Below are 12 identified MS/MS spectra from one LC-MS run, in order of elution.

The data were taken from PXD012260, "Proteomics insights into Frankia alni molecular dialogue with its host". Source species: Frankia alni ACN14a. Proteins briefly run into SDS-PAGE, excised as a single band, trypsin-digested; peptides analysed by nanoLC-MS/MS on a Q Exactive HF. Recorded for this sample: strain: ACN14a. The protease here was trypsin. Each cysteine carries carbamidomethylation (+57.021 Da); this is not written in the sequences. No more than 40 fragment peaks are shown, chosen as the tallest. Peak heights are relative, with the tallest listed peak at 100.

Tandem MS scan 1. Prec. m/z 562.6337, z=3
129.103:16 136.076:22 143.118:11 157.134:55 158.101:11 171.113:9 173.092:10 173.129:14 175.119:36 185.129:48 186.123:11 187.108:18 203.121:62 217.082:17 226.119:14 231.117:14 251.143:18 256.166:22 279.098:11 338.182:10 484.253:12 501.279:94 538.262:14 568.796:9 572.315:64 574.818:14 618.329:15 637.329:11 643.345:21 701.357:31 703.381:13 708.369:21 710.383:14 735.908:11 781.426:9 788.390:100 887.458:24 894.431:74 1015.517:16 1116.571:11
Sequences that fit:
1) ALAAATATGAVSEAPQTR | 0.99
Matched intensity: 63% | Observed mass: 1684.879 Da
Identified fragments: 143.12 internal AV-CO; 157.13 a2; 171.11 internal AV; 173.09 internal AT; 175.12 y1; 185.13 b2; 187.11 internal VS; 217.08 internal SE; 226.12 internal PQ; 251.14 y4(2+); 256.17 b3; 484.25 y4-NH3; 501.28 y4; 572.32 y5; 701.36 y6; 710.38 b9-H2O; 781.43 b10-H2O; 788.39 y7; 887.46 y8; 1015.52 y10; 1116.57 y11

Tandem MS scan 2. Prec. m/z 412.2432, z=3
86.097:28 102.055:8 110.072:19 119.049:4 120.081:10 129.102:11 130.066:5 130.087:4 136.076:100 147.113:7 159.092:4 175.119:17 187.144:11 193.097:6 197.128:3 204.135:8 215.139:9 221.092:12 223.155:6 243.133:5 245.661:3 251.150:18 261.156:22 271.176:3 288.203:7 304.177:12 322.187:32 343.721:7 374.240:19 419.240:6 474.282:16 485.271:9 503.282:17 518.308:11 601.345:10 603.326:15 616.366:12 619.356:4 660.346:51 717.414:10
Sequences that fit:
1) HLAPVTLELGGK | 0.99
Matched intensity: 54% | Observed mass: 1233.708 Da
Identified fragments: 86.10 immonium L/I; 102.06 immonium E; 110.07 immonium H; 129.10 y1-H2O; 130.09 y1-NH3; 147.11 y1; 187.14 internal TL-CO; 197.13 internal PV; 204.14 y2; 215.14 internal TL; 223.16 a2; 243.13 internal LE; 251.15 b2; 261.16 y3; 304.18 b3-H2O; 322.19 b3; 374.24 y4; 419.24 b4; 485.27 y5-H2O; 503.28 y5; 518.31 b5; 601.35 b6-H2O; 616.37 y6; 619.36 b6; 717.41 y7

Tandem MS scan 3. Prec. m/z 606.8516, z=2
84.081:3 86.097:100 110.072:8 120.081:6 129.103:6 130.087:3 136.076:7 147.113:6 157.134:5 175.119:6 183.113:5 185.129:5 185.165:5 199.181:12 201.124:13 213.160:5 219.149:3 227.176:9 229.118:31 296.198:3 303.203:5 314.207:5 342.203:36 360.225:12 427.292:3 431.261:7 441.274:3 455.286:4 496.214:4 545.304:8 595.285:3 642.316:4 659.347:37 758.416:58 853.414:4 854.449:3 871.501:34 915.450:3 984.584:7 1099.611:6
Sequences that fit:
1) LDILVNNAGGVK | 0.99
Matched intensity: 87% | Observed mass: 1211.689 Da
Identified fragments: 84.08 immonium K-NH3; 86.10 immonium L/I; 129.10 y1-H2O; 130.09 y1-NH3; 147.11 y1; 185.17 internal LV-CO; 199.18 internal IL-CO; 201.12 a2; 213.16 internal LV; 227.18 internal IL; 229.12 b2; 303.20 y3; 314.21 a3; 342.20 b3; 360.23 y4; 427.29 a4; 431.26 y5; 441.27 internal DILV; 455.29 b4; 545.30 y6; 642.32 y7-NH3; 659.35 y7; 758.42 y8; 871.50 y9; 984.58 y10; 1099.61 y11

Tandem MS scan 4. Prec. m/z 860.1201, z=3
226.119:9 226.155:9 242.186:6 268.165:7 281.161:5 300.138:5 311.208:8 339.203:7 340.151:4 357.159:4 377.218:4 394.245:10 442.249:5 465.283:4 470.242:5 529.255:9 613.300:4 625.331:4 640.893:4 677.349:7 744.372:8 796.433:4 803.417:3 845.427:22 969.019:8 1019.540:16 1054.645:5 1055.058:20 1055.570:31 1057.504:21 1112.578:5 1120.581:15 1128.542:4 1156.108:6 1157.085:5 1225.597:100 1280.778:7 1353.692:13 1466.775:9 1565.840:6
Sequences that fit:
1) LGPAMATGNTVVLKPAPDTPWNATR | 0.99
Matched intensity: 81% | Observed mass: 2577.338 Da
Identified fragments: 226.12 internal GPA; 226.16 internal KP; 242.19 internal LK; 268.17 b3; 300.14 internal PAM; 311.21 a4; 339.20 b4; 357.16 internal GPAM; 394.25 internal KPAP; 442.25 a5; 470.24 b5; 529.26 y9(2+); 613.30 y11(2+); 677.35 y12(2+); 744.37 y6; 803.42 y23(3+); 845.43 y7; 969.02 y18(2+); 1019.54 y19(2+); 1055.06 y20(2+); 1057.50 y9; 1112.58 b12; 1120.58 y21(2+); 1128.54 y10; 1225.60 y11; 1353.69 y12; 1466.78 y13; 1565.84 y14

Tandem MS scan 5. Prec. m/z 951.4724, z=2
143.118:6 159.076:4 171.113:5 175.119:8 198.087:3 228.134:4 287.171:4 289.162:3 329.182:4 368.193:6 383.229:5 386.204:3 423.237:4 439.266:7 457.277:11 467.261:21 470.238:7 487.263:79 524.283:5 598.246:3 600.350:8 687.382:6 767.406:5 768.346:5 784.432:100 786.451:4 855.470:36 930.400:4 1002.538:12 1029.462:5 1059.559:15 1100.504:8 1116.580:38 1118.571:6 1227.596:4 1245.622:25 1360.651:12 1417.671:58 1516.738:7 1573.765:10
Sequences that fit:
1) GLGTGVGDEGGFAPSLPTNR | 0.99
Matched intensity: 90% | Observed mass: 1900.930 Da
Identified fragments: 143.12 a2; 159.08 internal GT; 171.11 b2; 175.12 y1; 228.13 b3; 289.16 y2; 329.18 b4; 368.19 b5-H2O; 386.20 b5; 467.26 b6-H2O; 470.24 y4-NH3; 487.26 y4; 524.28 b7-H2O; 600.35 y5; 687.38 y6; 767.41 y7-NH3; 768.35 b9-H2O; 784.43 y7; 855.47 y8; 1002.54 y9; 1029.46 b12-H2O; 1059.56 y10; 1100.50 b13-H2O; 1116.58 y11; 1245.62 y12; 1360.65 y13; 1417.67 y14; 1516.74 y15; 1573.77 y16

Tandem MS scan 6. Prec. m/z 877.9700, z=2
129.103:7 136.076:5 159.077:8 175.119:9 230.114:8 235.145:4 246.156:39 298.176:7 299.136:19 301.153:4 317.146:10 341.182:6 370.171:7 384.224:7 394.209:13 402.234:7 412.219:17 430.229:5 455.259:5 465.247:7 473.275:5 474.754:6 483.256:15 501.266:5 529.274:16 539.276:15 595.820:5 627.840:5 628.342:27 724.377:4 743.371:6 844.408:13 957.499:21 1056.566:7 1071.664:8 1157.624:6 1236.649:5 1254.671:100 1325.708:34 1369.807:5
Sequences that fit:
1) TGASIAPTVLTDVPADAR | 0.99
Matched intensity: 79% | Observed mass: 1753.925 Da
Identified fragments: 159.08 b2; 175.12 y1; 230.11 b3; 246.16 y2; 298.18 internal PTV; 299.14 b4-H2O; 317.15 b4; 402.23 a5; 412.22 b5-H2O; 430.23 b5; 473.28 a6; 483.26 b6-H2O; 501.27 b6; 529.27 y5; 627.84 y12(2+); 628.34 y6; 743.37 y7; 844.41 y8; 957.50 y9; 1056.57 y10; 1157.62 y11; 1236.65 y12-H2O; 1254.67 y12; 1325.71 y13

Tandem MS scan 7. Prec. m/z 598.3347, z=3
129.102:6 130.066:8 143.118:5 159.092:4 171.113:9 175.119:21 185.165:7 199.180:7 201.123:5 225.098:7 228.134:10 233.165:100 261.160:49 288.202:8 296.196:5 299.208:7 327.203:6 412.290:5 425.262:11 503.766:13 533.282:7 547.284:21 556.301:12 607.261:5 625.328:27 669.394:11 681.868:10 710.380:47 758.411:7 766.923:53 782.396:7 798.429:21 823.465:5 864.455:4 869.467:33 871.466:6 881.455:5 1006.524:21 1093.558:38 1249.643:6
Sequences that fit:
1) FLLGLGVSHAELMHIR | 0.99
Matched intensity: 86% | Observed mass: 1791.982 Da
Identified fragments: 143.12 internal LG-CO; 171.11 internal LG; 175.12 y1; 225.10 internal SH; 228.13 internal GLG; 233.17 a2; 261.16 b2; 288.20 y2; 327.20 internal GLGV; 425.26 y3; 503.77 y8(2+); 547.28 y9(2+); 556.30 y4; 625.33 y11(2+); 669.39 y5; 681.87 y12(2+); 710.38 y13(2+); 758.41 y14-NH3(2+); 766.92 y14(2+); 798.43 y6; 823.47 y15(2+); 869.47 y7; 1006.52 y8; 1093.56 y9; 1249.64 y11

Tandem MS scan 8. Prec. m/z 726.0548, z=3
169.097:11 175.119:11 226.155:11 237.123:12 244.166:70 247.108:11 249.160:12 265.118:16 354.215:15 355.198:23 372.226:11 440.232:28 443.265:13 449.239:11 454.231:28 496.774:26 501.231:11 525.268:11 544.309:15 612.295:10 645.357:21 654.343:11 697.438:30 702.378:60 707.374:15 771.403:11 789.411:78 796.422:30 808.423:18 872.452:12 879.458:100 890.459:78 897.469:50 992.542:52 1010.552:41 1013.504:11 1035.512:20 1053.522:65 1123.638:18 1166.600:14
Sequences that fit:
1) APLGADSLATIIYTSGTTAQPK | 0.99
Matched intensity: 85% | Observed mass: 2175.143 Da
Identified fragments: 169.10 b2; 226.16 y2-H2O; 237.12 internal YT-CO; 244.17 y2; 247.11 internal YT-H2O; 265.12 internal YT; 354.22 y3-H2O; 355.20 y3-NH3; 372.23 y3; 443.27 y4; 454.23 internal PLGAD; 525.27 b6; 544.31 y5; 612.30 b7; 645.36 y6; 702.38 y7; 707.37 b8-H2O; 771.40 y8-H2O; 789.41 y8; 796.42 b9; 872.45 y9-H2O; 879.46 b10-H2O; 890.46 y9; 897.47 b10; 992.54 b11-H2O; 1010.55 b11; 1035.51 y10-H2O; 1053.52 y10; 1123.64 b12; 1166.60 y11

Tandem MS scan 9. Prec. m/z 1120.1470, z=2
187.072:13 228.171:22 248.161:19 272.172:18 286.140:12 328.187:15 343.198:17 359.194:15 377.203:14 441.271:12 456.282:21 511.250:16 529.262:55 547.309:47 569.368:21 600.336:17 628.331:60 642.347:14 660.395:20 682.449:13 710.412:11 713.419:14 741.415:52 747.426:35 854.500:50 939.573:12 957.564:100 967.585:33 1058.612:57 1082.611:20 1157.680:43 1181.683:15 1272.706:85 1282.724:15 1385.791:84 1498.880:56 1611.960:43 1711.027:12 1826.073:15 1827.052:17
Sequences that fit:
1) GEVKDVLLLDVTPLSLGIETK | 0.99
Matched intensity: 90% | Observed mass: 2238.279 Da
Identified fragments: 187.07 b2; 228.17 internal VK; 248.16 y2; 286.14 b3; 328.19 internal DVL; 343.20 internal VKD; 359.19 y3-H2O; 377.20 y3; 441.27 internal DVLL; 456.28 internal KDVL; 511.25 b5-H2O; 529.26 b5; 547.31 y5; 600.34 a6; 628.33 b6; 660.40 y6; 713.42 a7; 741.42 b7; 747.43 y7; 854.50 b8; 957.56 y9; 967.59 b9; 1058.61 y10; 1082.61 b10; 1157.68 y11; 1181.68 b11; 1272.71 y12; 1282.72 b12; 1385.79 y13; 1498.88 y14; 1611.96 y15; 1711.03 y16

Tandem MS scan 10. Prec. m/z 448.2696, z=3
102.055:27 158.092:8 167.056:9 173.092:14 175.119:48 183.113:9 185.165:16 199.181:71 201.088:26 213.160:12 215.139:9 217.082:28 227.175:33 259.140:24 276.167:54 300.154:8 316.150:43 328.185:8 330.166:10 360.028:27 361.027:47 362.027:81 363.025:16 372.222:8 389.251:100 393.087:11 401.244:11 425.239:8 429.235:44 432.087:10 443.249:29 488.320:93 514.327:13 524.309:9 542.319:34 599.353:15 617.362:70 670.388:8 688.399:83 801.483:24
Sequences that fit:
1) LITDVLAEVITR | 0.99
Matched intensity: 83% | Observed mass: 1341.787 Da
Identified fragments: 102.06 immonium E; 158.09 y1-NH3; 173.09 internal AE-CO; 175.12 y1; 185.17 internal VL-CO; 199.18 a2; 201.09 internal AE; 213.16 internal VL; 215.14 internal IT; 217.08 internal TD; 227.18 b2; 259.14 y2-NH3; 276.17 y2; 300.15 internal AEV; 316.15 internal TDV; 328.19 internal DVL; 330.17 internal ITD; 372.22 y3-NH3; 389.25 y3; 401.24 y7(2+); 425.24 b4-H2O; 429.24 internal ITDV; 443.25 b4; 488.32 y4; 514.33 a5; 524.31 b5-H2O; 542.32 b5; 599.35 y5-H2O; 617.36 y5; 670.39 y6-H2O; 688.40 y6; 801.48 y7

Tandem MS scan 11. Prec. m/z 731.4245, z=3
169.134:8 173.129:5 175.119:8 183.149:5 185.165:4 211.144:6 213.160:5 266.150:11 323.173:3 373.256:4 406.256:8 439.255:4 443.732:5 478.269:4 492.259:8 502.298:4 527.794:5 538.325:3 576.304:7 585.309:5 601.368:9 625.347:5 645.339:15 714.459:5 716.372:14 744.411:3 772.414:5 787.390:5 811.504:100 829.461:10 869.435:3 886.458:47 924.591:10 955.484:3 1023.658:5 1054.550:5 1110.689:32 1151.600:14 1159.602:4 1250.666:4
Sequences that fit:
1) VAGLHFFNPVSVLPLVEVVR | 0.99
Matched intensity: 75% | Observed mass: 2191.252 Da
Identified fragments: 175.12 y1; 183.15 internal LP-CO; 185.17 internal VL-CO; 211.14 internal LP; 213.16 internal VL; 373.26 y3; 406.26 y7(2+); 439.26 internal PLVE; 443.73 b8(2+); 492.26 b9(2+); 502.30 y4; 538.33 internal PLVEV; 576.30 b11-H2O(2+); 585.31 b11(2+); 601.37 y5; 625.35 b6; 772.41 b7; 811.50 y7; 869.44 b8-NH3; 886.46 b8; 924.59 y8; 1023.66 y9; 1110.69 y10; 1151.60 b11-H2O; 1250.67 b12-H2O

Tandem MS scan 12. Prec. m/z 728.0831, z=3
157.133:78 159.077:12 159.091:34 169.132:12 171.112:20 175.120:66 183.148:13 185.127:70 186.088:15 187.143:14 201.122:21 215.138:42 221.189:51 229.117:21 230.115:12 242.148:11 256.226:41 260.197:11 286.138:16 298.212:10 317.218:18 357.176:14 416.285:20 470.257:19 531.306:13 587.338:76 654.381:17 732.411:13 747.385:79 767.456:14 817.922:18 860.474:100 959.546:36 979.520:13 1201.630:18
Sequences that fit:
1) AILGDIAILTGGQVISEDVGLK | 0.99
Matched intensity: 65% | Observed mass: 2181.227 Da
Identified fragments: 157.13 a2; 159.08 internal TG; 171.11 internal LG; 185.13 b2; 186.09 internal GQ; 187.14 internal LT-CO; 201.12 internal IS; 215.14 internal LT; 229.12 internal DI; 260.20 y2; 286.14 internal LGD; 298.21 b3; 317.22 y3; 357.18 internal GDIA; 416.29 y4; 470.26 b5; 531.31 y5; 654.38 b7; 747.39 y7; 767.46 b8; 860.47 y8; 959.55 y9; 1201.63 y12